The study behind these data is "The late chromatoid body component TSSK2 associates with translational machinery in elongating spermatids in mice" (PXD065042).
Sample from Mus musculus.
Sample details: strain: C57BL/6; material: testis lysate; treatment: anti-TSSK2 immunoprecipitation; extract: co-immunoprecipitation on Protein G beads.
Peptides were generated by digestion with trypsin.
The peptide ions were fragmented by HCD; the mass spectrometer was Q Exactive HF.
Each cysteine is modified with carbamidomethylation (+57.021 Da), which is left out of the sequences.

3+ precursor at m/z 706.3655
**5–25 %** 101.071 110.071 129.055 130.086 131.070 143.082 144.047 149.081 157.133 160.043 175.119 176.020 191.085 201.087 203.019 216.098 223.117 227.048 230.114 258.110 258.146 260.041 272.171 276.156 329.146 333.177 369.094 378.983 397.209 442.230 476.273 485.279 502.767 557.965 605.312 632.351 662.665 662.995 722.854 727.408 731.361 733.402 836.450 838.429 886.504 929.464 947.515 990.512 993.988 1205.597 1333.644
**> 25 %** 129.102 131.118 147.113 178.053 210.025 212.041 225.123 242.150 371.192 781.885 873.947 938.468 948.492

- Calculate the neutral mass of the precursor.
  The value is 2116.075 Da, the product of (m/z − 1.00728) and 3.

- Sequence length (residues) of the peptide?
  Number of residues: 18.

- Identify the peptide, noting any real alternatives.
  IQEALTQQSQEQKESLEK
Confidence: 0.99
Alternative assignments: none in contention

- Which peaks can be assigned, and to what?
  [(242.150, "b2"), (938.468, "y16(2+)"), (781.885, "y13(2+)"), (129.102, "y1-H2O"), (225.123, "b2-NH3"), (147.113, "y1"), (371.192, "b3"), (873.947, "y15(2+)"), (1205.597, "y10"), (838.429, "y14(2+)"), (476.273, "y4"), (276.156, "y2"), (733.402, "y6"), (993.988, "y17-NH3(2+)"), (929.464, "y16-H2O(2+)"), (130.086, "y1-NH3"), (442.230, "b4"), (731.361, "y12(2+)"), (101.071, "imm. Q"), (605.312, "y5"), (258.146, "y2-H2O"), (329.146, "int QEA"), (990.512, "y8"), (722.854, "y12-NH3(2+)"), (1333.644, "y11")]